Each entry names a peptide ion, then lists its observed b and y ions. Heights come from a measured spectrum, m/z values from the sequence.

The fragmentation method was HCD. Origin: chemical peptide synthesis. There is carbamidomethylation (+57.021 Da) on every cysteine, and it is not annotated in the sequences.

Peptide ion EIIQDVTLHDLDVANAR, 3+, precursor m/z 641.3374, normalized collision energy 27
175.1190 3 y1
243.1339 28 b2
356.2180 3 b3
360.1990 4 y3
431.2361 11 y4
505.7543 20 y9(2+)
530.3045 13 y5
562.2964 7 y10(2+)
612.8202 26 y11(2+)
645.3315 14 y6
662.3544 26 y12(2+)
719.8679 100 y13(2+)
758.4155 9 y7
783.8972 88 y14(2+)
840.4392 100 y15(2+)
873.4424 18 y8
874.4467 3 b16(2+)
896.9813 2 y16(2+)
1010.5014 16 y9
1123.5854 4 y10
1224.6332 5 y11

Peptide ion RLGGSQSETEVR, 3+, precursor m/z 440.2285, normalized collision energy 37
175.1190 54 y1
270.1924 13 b2
274.1874 94 y2
300.1666 5 b6(2+)
327.2139 16 b3
384.2354 58 b4
403.2299 32 y3
471.2674 66 b5
504.2776 100 y4
599.3260 33 b6
633.3203 35 y5
686.3580 12 b7
720.3522 60 y6
815.4006 4 b8

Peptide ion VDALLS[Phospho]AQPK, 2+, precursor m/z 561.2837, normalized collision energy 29
147.1128 15 y1
215.1026 86 b2
244.1656 53 y2
286.1397 100 b3
372.2242 8 y3
399.2238 16 b4
418.7175 11 y7(2+)
443.2613 13 y4
454.2361 8 y8(2+)
610.2596 35 y5
723.3437 28 y6
836.4277 19 y7
907.4648 36 y8
975.4547 32 b9
1022.4918 26 y9

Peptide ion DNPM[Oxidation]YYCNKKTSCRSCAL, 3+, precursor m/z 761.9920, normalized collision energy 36
132.1019 13 y1
203.1390 4 y2
230.0771 48 b2
327.1299 15 b3
474.1653 7 b4
541.7577 14 y9(2+)
605.8052 6 y10(2+)
606.3028 11 y5
662.8267 8 y11(2+)
742.8420 33 y12(2+)
766.3334 16 y6
824.3737 52 y13(2+)
853.3655 48 y7
905.9053 99 y14(2+)
954.4131 100 y8
979.4230 24 y15(2+)
1027.9493 20 y16(2+)
1082.5082 33 y9
1210.6031 5 y10

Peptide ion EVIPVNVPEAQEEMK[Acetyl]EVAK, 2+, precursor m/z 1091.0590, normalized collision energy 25
229.1183 8 b2
317.2183 1 y3
342.2024 4 b3
439.2551 1 b4
446.2609 2 y4
538.3235 2 b5
652.3665 3 b6
715.8452 4 y12(2+)
751.4349 16 b7
822.4009 2 y14(2+)
920.4615 100 y16(2+)
977.0035 15 y17(2+)
1005.4921 3 y8
1133.5507 2 y9
1204.5878 3 y10
1430.6832 72 y12
1529.7516 5 y13
1643.7946 7 y14
1839.9156 6 y16

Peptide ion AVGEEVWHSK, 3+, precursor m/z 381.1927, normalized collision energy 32
147.1128 11 y1
171.1128 41 b2
228.1343 1 b3
234.1448 56 y2
279.1452 5 y4(2+)
328.6794 5 y5(2+)
371.2037 100 y3
393.2007 5 y6(2+)
457.7220 1 y7(2+)
486.2327 11 y8(2+)
557.2831 95 y4
656.3515 53 y5
785.3940 62 y6
914.4366 3 y7
971.4581 12 y8

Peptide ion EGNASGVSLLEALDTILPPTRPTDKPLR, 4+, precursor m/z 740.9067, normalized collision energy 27
301.1143 5 b3
372.1514 5 b4
426.5823 8 y11(3+)
513.3508 12 y4
590.8435 5 y10(2+)
615.2733 4 b7
639.3699 100 y11(2+)
695.9119 51 y12(2+)
752.4539 19 y13(2+)
782.7845 1 y21(3+)
802.9778 23 y14(2+)
815.3893 1 b9
860.4912 42 y15(2+)
863.8252 4 y24(3+)
917.0333 14 y16(2+)
928.4734 5 b10
952.5518 13 y17(2+)
1017.0731 17 y18(2+)
1057.5160 5 b11
1073.6151 7 y19(2+)
1128.5531 6 b12